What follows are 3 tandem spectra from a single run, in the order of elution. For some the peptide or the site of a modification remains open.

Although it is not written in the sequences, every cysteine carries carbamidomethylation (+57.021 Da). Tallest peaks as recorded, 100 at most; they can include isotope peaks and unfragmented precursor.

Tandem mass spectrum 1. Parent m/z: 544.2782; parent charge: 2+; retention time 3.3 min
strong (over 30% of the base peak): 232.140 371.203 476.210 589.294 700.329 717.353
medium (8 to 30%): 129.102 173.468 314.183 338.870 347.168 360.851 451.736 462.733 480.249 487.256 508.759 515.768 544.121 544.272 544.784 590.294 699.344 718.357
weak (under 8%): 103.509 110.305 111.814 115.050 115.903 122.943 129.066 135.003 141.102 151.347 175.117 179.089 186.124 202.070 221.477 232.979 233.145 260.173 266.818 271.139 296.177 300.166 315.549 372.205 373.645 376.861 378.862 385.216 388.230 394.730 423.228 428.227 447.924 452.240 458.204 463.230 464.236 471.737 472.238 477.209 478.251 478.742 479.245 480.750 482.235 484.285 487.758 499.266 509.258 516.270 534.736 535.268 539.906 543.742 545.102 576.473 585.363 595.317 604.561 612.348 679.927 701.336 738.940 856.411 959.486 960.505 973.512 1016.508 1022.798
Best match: no peptide assigned

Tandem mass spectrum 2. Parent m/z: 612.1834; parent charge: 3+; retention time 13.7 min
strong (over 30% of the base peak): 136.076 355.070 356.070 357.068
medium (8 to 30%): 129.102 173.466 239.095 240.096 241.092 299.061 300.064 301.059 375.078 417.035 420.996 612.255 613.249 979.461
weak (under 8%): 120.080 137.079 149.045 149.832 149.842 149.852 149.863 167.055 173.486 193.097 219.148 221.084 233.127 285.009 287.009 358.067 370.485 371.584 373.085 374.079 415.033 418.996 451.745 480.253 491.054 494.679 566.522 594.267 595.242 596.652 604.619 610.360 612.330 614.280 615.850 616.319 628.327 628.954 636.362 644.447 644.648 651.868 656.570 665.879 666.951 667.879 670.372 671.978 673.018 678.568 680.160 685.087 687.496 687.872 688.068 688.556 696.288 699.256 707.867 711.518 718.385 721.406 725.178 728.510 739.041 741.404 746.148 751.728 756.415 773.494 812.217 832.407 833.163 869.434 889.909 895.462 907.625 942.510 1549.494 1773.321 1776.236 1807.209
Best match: no reliable match

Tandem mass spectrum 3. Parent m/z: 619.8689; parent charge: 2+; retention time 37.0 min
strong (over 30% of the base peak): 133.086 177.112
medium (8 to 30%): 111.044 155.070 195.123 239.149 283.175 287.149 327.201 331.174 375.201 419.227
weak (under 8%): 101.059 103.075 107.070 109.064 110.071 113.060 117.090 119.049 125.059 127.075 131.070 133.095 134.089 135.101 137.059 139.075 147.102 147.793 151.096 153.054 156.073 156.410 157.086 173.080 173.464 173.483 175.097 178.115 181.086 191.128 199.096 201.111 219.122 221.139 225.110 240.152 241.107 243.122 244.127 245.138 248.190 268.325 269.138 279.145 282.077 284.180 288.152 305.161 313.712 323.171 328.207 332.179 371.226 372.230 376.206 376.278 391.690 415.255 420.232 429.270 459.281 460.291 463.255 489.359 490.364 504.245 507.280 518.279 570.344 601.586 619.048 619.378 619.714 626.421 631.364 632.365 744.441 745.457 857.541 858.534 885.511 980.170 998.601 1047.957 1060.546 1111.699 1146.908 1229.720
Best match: none found

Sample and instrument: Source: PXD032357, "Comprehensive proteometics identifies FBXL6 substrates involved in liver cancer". The sample was sourced from Mus musculus. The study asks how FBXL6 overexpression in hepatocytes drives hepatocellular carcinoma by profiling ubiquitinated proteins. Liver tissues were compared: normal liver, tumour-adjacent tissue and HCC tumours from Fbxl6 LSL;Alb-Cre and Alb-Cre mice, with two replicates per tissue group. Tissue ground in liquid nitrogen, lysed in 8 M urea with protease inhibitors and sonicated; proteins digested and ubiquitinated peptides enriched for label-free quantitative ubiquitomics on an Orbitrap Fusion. Recorded for this sample: material: liver tissue; health: normal tissue. Protein cleavage by trypsin. Peptides were fragmented with HCD and the spectra were recorded on Orbitrap Fusion.